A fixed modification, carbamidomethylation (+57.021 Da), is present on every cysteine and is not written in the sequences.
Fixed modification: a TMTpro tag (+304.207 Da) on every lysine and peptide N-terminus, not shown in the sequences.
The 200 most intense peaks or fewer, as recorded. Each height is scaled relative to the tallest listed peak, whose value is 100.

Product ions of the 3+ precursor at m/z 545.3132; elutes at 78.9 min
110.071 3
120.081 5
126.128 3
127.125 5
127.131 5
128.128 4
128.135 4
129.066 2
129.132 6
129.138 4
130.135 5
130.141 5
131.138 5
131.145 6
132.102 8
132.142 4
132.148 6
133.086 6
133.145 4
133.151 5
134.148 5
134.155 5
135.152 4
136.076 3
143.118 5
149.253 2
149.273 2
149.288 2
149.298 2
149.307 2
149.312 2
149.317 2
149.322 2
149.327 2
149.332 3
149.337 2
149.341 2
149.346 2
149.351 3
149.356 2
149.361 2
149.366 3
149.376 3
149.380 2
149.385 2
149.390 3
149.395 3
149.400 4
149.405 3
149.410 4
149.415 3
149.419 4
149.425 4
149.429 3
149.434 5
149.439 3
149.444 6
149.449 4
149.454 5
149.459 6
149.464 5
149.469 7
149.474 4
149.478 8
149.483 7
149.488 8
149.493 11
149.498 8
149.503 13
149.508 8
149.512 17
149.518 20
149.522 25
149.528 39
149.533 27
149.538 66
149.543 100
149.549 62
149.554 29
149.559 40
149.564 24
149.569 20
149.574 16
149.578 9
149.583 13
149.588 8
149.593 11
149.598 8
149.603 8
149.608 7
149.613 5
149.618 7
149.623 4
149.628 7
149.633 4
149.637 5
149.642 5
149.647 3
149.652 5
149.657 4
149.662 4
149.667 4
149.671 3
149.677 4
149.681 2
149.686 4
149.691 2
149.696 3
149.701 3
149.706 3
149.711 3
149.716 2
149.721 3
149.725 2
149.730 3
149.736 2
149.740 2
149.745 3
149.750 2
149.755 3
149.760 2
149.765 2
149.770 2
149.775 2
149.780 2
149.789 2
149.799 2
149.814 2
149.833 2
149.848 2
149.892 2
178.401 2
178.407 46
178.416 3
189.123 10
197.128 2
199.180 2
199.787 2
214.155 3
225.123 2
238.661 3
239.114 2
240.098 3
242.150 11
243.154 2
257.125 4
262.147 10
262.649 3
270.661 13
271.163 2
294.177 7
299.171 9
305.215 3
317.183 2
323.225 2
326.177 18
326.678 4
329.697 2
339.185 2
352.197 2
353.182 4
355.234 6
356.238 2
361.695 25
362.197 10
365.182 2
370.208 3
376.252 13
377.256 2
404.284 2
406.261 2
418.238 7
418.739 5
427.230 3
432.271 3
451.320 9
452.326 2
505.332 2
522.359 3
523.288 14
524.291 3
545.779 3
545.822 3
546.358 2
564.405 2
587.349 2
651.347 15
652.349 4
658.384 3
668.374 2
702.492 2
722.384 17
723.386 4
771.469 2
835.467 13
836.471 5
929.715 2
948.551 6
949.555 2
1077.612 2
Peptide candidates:
1. AM(ox)QALLQIQQGL	0.85
Mods: oxidation on M2 | Elemental formula: C65[13C]7H125N17[15N]2O21S | Calculated monoisotopic mass: 1632.9194 Da | Peptide ends: one end was not made by the enzyme | Residues whose order the peaks leave open: Q7-Q9, G11-L12
Identified fragments:
126.128,reporter ion
127.125,reporter ion
127.131,reporter ion
128.128,reporter ion
128.135,reporter ion
129.132,reporter ion
129.138,reporter ion
130.135,reporter ion
130.141,reporter ion
131.138,reporter ion
131.145,reporter ion
132.142,reporter ion
132.148,reporter ion
133.145,reporter ion
133.151,reporter ion
134.148,reporter ion
134.155,reporter ion
135.152,reporter ion
189.123,y2
299.171,y3-18
305.215,cleaved tag
317.183,y3
376.252,b1
377.256,b1 iso1
427.230,y4-18
523.288,b2
524.291,b2 iso1
587.349,b3-64
651.347,b3
652.349,b3 iso1
658.384,b4-64
722.384,b4
723.386,b4 iso1
771.469,b5-64
835.467,b5
836.471,b5 iso1
948.551,b6
949.555,b6 iso1

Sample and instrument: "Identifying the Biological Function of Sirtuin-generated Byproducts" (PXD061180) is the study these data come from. The origin of the sample is Homo sapiens. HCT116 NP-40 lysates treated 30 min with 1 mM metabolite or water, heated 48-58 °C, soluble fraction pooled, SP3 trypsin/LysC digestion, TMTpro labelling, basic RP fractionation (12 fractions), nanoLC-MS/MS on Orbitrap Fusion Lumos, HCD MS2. Cleavage enzyme: trypsin. MS instrument: Orbitrap Fusion Lumos | fragmentation: HCD.